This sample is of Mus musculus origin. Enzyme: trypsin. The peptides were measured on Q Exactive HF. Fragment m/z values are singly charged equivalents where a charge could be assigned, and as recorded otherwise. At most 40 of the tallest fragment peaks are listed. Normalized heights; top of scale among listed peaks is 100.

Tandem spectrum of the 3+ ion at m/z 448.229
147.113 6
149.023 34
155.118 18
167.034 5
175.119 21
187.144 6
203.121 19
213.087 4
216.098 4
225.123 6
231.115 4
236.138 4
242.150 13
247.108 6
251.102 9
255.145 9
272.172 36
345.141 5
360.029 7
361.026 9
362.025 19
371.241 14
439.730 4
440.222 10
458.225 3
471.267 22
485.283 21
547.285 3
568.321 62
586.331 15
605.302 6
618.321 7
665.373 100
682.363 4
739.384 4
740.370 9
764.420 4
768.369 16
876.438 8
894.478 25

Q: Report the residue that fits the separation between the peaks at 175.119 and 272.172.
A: Subtraction gives 97.053, which matches the residue mass of proline (P) (97.053).

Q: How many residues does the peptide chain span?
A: Its length is 12 residues.

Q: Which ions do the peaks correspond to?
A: y1 175.119, b2-NH3 225.123, b2 242.150, y2-NH3 255.145, y2 272.172, int QTD 345.141, y3 371.241, b4 458.225, y4 485.283, y5-H2O 568.321, y5 586.331, y6-H2O 682.363, y7-H2O 739.384, y7-NH3 740.370

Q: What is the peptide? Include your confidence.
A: IQTDQGNTNVPR
Probability: 0.99
Could also be: none close

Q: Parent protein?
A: Putative gag-pol protein (gag-pol, A0A346I7J8), residues 1027 to 1038 (shared; other genes: 2).